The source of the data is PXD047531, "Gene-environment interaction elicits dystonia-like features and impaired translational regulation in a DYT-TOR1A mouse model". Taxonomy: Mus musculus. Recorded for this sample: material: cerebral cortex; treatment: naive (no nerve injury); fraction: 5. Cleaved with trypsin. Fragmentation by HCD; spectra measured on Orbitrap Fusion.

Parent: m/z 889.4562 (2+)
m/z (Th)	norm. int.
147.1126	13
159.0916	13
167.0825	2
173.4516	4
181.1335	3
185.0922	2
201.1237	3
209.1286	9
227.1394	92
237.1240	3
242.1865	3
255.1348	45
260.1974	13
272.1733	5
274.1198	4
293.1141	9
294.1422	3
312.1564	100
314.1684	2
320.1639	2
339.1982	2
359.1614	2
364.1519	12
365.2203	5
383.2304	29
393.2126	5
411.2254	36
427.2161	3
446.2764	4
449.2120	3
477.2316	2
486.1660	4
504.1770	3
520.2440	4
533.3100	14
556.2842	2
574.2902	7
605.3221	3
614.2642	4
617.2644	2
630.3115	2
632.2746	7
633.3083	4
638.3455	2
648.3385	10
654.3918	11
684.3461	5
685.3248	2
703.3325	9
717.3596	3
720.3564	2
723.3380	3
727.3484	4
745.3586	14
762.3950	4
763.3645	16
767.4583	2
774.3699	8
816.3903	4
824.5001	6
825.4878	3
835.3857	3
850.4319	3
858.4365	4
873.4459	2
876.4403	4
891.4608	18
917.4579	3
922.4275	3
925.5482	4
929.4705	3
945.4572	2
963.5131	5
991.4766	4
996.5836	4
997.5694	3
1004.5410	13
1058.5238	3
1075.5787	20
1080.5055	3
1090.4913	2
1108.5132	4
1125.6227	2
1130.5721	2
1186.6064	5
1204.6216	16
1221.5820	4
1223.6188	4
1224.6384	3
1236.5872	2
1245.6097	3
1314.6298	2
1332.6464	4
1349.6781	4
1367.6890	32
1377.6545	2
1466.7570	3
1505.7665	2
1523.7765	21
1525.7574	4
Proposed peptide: [+26.0157]-EVGVYEALKDDSWLK
Probability correct: 90%
Other contenders: nothing close
Calculated mass: 1776.8934 Da | Precursor error: +2.5 ppm | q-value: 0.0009 | Protein's organism: Mus musculus | Neutral mass: 1776.898 Da | Stretches of unproven order: E1-V2
Peaks accounted for: y1 at 147.1126, imm. W at 159.0916, a2 at 227.1394, b2-18 at 237.1240, y2-18 at 242.1865, b2 at 255.1348, y2 at 260.1974, internal SW at 274.1198, internal YE at 293.1141, b3-18 at 294.1422, b3 at 312.1564, internal GVY at 320.1639, internal YEA at 364.1519, a4 at 383.2304, b4-18 at 393.2126, b4 at 411.2254, y3 at 446.2764, internal DDSW at 504.1770, y4 at 533.3100, b5-18 at 556.2842, b5 at 574.2902, y5 at 648.3385, y11^2+ at 684.3461, b6-18 at 685.3248, b6 at 703.3325, y6-18 at 745.3586, y13^2+ at 762.3950, y6 at 763.3645, b7 at 774.3699, y7-18 at 873.4459, y7 at 891.4608, y8 at 1004.5410, y9 at 1075.5787, b10 at 1130.5721, y10-18 at 1186.6064, y10 at 1204.6216, b11 at 1245.6097, b12-18 at 1314.6298, b12 at 1332.6464, y11-18 at 1349.6781, y11 at 1367.6890, y12 at 1466.7570, y13-18 at 1505.7665, y13 at 1523.7765